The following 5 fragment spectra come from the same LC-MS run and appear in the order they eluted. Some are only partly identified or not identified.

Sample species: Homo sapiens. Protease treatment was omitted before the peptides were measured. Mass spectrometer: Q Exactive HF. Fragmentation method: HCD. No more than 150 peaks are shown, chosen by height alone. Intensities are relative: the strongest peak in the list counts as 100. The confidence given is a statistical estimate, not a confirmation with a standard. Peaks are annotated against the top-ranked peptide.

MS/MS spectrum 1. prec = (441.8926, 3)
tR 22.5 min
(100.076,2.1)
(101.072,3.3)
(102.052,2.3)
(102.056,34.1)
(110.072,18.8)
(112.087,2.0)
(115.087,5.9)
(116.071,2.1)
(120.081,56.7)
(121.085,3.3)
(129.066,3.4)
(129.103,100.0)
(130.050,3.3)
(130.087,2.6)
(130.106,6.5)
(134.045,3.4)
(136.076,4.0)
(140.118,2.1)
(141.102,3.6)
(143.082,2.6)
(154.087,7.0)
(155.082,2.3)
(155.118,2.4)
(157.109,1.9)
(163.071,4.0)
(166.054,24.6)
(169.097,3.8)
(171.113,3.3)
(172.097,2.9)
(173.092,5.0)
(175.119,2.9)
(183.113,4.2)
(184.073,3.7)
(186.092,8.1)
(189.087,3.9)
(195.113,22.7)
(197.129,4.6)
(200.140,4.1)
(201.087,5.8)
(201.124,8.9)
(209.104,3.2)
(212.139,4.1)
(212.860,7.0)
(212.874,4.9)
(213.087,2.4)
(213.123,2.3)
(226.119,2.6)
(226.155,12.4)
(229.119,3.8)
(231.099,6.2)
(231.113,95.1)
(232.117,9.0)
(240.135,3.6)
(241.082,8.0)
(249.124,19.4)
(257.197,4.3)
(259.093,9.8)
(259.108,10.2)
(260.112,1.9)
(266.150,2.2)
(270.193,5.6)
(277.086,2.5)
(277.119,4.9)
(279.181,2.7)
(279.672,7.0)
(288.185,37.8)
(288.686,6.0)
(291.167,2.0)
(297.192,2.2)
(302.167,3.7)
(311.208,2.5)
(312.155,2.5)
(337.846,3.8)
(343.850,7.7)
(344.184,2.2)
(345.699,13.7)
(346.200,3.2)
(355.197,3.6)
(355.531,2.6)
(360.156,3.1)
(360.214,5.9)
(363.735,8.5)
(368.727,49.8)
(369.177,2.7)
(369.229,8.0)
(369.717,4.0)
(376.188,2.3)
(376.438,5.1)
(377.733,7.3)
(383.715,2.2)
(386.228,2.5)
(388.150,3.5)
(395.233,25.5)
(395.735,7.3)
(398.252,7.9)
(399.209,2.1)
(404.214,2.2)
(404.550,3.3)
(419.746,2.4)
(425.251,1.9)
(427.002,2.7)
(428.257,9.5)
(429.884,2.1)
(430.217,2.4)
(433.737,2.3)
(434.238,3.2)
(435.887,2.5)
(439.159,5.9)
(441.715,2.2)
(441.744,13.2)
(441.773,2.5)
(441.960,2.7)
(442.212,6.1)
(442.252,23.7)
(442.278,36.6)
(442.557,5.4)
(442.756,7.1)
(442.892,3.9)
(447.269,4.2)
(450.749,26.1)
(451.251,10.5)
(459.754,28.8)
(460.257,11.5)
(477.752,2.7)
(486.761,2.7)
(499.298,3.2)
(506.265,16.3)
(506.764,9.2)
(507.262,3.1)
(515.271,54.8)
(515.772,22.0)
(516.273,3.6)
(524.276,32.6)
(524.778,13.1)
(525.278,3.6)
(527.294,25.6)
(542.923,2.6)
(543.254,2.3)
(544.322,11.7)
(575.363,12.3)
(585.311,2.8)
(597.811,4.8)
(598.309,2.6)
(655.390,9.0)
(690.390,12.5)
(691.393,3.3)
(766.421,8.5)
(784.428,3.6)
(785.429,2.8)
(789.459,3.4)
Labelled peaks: -
ID: unknown
Measured neutral mass: 1322.656 Da

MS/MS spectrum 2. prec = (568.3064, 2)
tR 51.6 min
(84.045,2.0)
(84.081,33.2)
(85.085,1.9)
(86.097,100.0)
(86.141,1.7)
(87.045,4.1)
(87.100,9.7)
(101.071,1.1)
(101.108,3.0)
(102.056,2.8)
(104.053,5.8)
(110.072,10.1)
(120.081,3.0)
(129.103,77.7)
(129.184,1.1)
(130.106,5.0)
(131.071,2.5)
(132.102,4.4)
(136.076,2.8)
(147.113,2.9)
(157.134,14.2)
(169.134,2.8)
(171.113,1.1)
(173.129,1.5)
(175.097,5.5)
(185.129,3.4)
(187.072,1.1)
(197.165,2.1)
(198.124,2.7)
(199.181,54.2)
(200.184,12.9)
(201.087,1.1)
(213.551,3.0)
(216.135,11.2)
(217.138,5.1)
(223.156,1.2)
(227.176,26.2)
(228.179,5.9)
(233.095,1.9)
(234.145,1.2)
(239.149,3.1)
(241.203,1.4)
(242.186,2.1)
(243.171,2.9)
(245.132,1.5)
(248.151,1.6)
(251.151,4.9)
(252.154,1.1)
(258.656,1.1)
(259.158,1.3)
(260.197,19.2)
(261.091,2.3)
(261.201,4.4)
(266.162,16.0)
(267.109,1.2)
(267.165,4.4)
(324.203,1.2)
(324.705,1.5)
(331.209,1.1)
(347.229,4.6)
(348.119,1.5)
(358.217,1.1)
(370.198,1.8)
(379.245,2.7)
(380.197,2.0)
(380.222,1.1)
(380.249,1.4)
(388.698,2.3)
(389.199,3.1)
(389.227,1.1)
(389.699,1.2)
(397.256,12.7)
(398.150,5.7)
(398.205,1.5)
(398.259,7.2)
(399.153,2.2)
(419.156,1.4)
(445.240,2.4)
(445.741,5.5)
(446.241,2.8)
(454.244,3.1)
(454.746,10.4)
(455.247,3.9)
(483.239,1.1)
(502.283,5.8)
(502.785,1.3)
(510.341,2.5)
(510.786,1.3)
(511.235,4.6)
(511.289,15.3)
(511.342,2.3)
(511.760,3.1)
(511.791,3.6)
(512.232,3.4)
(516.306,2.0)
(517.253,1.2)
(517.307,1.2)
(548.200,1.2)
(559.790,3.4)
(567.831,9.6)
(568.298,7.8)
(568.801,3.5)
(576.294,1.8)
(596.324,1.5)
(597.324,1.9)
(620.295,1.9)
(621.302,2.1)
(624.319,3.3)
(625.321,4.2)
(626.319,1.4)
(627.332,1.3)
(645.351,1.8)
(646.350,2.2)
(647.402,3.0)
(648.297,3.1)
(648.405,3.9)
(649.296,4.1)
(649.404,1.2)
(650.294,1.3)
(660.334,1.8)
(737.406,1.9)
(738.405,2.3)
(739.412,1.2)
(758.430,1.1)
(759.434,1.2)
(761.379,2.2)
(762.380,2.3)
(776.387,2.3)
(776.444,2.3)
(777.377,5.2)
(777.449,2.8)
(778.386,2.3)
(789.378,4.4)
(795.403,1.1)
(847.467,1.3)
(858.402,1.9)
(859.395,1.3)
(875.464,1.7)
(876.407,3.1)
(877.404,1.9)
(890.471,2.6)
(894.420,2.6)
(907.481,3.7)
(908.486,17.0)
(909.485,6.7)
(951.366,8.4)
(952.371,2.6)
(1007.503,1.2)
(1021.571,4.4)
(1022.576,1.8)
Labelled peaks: -
ID: not identified
Measured neutral mass: 1134.598 Da
Seems to contain ions of: ILMEHIHKL (2+), giving 132.102 = y1; 227.176 = b2; 260.197 = y2; 358.217 = b3; 397.256 = y3; 510.341 = y4; 624.319 = b5; 647.402 = y5; 737.406 = b6; 776.444 = y6; 907.481 = y7

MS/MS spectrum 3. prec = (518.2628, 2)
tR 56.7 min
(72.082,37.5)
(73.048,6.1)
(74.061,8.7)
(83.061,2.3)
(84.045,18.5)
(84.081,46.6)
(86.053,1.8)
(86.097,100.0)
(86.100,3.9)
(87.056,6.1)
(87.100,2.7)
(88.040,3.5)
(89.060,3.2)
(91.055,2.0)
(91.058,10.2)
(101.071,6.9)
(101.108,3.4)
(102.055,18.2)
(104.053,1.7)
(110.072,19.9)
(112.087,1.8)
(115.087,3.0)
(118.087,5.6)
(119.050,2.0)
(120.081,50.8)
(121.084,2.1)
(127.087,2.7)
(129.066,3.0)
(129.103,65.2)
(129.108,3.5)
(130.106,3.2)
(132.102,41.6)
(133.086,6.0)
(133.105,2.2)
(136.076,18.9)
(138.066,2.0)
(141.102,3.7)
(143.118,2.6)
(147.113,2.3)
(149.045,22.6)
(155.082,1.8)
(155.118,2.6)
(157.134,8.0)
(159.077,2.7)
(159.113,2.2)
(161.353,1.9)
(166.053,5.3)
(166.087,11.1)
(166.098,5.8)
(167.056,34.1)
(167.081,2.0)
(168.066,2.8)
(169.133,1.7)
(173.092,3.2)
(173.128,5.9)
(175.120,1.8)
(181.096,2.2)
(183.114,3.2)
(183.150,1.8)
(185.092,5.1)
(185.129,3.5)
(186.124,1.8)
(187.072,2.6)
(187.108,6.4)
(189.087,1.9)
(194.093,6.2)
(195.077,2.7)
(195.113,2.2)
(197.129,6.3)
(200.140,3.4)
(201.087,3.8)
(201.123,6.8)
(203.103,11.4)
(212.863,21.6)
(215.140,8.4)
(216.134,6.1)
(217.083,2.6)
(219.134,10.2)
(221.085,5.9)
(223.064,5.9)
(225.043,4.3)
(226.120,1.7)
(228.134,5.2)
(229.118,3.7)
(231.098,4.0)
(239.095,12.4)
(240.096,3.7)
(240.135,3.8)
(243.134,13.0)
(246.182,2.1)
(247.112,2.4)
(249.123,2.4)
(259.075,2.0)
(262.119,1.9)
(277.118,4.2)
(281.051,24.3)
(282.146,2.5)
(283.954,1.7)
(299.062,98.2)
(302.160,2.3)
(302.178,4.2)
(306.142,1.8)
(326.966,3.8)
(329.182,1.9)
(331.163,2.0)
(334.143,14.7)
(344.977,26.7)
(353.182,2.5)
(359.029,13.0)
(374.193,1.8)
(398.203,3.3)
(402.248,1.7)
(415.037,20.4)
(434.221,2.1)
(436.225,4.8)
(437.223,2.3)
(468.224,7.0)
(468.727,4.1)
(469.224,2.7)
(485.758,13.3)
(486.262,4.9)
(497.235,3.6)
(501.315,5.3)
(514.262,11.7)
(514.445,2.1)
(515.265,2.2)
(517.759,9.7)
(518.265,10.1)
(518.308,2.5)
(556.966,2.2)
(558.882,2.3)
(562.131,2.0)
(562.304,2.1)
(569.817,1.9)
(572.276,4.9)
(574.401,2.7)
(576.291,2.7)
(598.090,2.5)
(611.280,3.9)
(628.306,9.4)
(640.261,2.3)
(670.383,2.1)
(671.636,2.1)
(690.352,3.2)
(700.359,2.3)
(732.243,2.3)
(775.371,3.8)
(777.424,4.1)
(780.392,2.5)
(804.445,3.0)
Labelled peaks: 132.102 = y1; 329.182 = b3; 514.262 = b5; 628.306 = b6; 775.371 = b7; 243.134 = y2-H2O; 240.135 = b2-H2O; 185.092 = b4-NH3++; 497.235 = b5-NH3; 249.123 = b5-NH3++; 611.280 = b6-NH3; 306.142 = b6-NH3++; 101.108 = a1; 84.045 = imm. E-H2O; 84.081 = imm. K-NH3; 86.097 = imm. L/I; 87.056 = imm. N; 101.071 = imm. Q; 102.055 = imm. E; 120.081 = imm. F; 87.100 = imm. L/I M+1; 121.084 = imm. F M+1; 133.105 = y1 M+1; 515.265 = b5 M+1
ID: KEAGQNFEI (favoured, 70%)
Measured neutral mass: 1034.511 Da

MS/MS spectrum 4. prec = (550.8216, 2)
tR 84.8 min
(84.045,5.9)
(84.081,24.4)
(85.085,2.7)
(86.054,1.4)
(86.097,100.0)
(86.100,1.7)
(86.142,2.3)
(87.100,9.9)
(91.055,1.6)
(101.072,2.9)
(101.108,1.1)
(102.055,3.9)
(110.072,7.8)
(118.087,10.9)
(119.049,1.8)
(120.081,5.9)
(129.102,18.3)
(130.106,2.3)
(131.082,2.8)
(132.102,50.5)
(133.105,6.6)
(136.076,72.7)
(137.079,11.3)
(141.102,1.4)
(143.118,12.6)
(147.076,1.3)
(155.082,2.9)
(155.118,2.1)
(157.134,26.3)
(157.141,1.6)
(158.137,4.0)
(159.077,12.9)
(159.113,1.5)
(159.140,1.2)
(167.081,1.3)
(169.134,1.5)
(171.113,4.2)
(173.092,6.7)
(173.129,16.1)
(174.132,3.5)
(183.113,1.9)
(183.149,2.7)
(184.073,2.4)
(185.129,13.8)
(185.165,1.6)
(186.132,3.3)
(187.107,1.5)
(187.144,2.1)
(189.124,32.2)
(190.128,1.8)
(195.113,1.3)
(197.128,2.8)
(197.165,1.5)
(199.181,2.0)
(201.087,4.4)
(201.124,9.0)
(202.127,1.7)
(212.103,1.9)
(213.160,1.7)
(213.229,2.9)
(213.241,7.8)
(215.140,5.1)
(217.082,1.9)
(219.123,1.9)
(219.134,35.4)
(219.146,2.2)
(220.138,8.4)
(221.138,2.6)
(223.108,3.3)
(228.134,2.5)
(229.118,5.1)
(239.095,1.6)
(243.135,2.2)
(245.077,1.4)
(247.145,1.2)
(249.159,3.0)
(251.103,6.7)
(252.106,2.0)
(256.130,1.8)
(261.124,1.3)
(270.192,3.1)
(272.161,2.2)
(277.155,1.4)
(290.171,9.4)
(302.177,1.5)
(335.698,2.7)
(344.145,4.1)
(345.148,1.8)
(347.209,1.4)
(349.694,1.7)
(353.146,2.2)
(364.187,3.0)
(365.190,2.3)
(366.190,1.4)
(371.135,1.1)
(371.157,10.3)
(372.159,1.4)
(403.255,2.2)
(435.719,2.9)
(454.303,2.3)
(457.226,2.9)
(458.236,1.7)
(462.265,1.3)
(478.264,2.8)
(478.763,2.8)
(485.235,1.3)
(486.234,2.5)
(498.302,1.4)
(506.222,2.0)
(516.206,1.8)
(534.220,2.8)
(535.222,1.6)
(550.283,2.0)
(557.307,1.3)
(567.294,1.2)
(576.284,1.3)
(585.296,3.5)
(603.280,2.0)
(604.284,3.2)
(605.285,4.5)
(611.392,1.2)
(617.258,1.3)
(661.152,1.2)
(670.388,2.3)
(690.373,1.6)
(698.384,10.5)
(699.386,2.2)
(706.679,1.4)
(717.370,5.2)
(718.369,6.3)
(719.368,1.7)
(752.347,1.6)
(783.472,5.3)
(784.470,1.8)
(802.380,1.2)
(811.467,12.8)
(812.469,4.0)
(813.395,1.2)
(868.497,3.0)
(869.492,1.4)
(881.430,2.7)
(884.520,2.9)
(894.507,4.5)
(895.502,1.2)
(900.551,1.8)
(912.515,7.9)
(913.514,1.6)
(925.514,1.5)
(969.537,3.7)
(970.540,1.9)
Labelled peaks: 132.102 = y1; 189.124 = y2; 290.171 = y3; 403.255 = y4; 900.551 = y8; 201.087 = b2; 486.234 = b4; 585.296 = b5; 698.384 = b6; 349.694 = b6++; 811.467 = b7; 912.515 = b8; 969.537 = b9; 171.113 = y2-H2O; 272.161 = y3-H2O; 567.294 = b5-H2O; 894.507 = b8-H2O; 173.092 = a2; 458.236 = a4; 557.307 = a5; 670.388 = a6; 783.472 = a7; 884.520 = a8; 498.302 = int. ERVL; 84.045 = imm. E-H2O; 86.097 = imm. L/I; 102.055 = imm. E; 87.100 = imm. L/I M+1; 133.105 = y1 M+1; 190.128 = y2 M+1; 699.386 = b6 M+1; 784.470 = a7 M+1; 812.469 = b7 M+1; 913.514 = b8 M+1; 970.540 = b9 M+1
ID: AEERVLLTGL (probable, 95%)
Share of listed intensity explained: 38%
Measured neutral mass: 1099.629 Da
Order not fixed by the main ion series: A1-E2, E3-R4

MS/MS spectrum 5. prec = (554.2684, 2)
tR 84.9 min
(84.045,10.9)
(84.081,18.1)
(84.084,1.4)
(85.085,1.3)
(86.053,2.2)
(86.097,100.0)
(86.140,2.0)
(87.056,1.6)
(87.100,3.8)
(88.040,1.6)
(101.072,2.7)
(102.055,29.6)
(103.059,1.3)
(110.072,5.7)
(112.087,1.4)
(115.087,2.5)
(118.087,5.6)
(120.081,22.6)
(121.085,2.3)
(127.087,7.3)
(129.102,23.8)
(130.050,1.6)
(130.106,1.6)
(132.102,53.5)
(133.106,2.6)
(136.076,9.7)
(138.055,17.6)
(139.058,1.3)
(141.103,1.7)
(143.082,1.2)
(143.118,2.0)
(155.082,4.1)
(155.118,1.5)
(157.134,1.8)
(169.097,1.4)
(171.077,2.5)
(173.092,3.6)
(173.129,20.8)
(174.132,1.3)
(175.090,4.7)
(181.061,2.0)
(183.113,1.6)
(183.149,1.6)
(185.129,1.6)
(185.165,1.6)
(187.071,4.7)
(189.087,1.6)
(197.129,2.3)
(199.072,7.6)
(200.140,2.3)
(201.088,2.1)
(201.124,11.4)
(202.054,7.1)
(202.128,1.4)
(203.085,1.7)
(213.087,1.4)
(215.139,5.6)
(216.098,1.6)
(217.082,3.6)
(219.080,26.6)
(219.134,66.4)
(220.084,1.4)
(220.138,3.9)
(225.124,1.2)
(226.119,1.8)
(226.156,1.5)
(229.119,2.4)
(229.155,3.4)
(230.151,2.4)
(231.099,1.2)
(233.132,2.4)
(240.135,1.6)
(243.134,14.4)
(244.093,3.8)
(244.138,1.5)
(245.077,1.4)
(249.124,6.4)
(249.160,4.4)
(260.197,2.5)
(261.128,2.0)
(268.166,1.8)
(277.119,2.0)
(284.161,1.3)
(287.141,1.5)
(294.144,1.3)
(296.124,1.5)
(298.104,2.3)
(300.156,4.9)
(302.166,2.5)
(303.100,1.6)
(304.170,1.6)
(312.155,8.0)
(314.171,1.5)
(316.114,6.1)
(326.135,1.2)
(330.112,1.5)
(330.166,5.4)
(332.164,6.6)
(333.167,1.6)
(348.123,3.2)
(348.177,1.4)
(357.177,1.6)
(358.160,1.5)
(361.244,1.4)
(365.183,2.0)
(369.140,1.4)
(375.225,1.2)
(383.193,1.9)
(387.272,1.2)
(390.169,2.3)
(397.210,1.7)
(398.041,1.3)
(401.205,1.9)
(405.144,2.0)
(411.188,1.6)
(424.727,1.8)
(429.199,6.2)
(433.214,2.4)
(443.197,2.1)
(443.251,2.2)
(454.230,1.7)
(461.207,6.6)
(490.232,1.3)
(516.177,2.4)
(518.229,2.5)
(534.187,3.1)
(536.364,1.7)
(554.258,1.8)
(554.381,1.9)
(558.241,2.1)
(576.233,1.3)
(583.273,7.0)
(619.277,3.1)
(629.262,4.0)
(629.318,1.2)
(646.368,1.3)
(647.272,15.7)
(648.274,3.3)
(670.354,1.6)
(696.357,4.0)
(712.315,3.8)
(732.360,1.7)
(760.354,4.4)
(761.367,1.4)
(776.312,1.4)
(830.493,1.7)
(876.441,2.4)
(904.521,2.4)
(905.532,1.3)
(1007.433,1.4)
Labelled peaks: 132.102 = y1; 219.134 = y2; 348.177 = y3; 219.080 = b2; 332.164 = b3; 461.207 = b4; 518.229 = b5; 647.272 = b6; 760.354 = b7; 201.124 = y2-H2O; 330.166 = y3-H2O; 443.251 = y4-H2O; 629.318 = y6-H2O; 155.082 = b2-CH4SO; 268.166 = b3-CH4SO; 397.210 = b4-CH4SO; 443.197 = b4-H2O; 454.230 = b5-CH4SO; 583.273 = b6-CH4SO; 629.262 = b6-H2O; 696.357 = b7-CH4SO; 304.170 = a3; 433.214 = a4; 490.232 = a5; 619.277 = a6; 732.360 = a7; 187.071 = int. EG; 189.087 = int. ES-CO; 199.072 = int. ES-H2O; 215.139 = int. IE-CO; 217.082 = int. ES; 225.124 = int. IE-H2O; 233.132 = int. M[Oxidation]I-CO; 243.134 = int. IE; 261.128 = int. M[Oxidation]I; 298.104 = int. EGE-H2O; 300.156 = int. IEG; 316.114 = int. EGE; 390.169 = int. M[Oxidation]IE; 429.199 = int. IEGE; 84.045 = imm. E-H2O; 86.097 = imm. L/I; 102.055 = imm. E; 87.100 = imm. L/I M+1; 103.059 = imm. E M+1; 133.106 = y1 M+1; 202.128 = y2-H2O M+1; 220.084 = b2 M+1; 220.138 = y2 M+1; 244.138 = int. IE M+1; 333.167 = b3 M+1; 648.274 = b6 M+1
ID: AM[Oxidation]IEGEIESL (secure, 99%)
Share of listed intensity explained: 60%
Measured neutral mass: 1106.522 Da
Order not fixed by the main ion series: A1-M2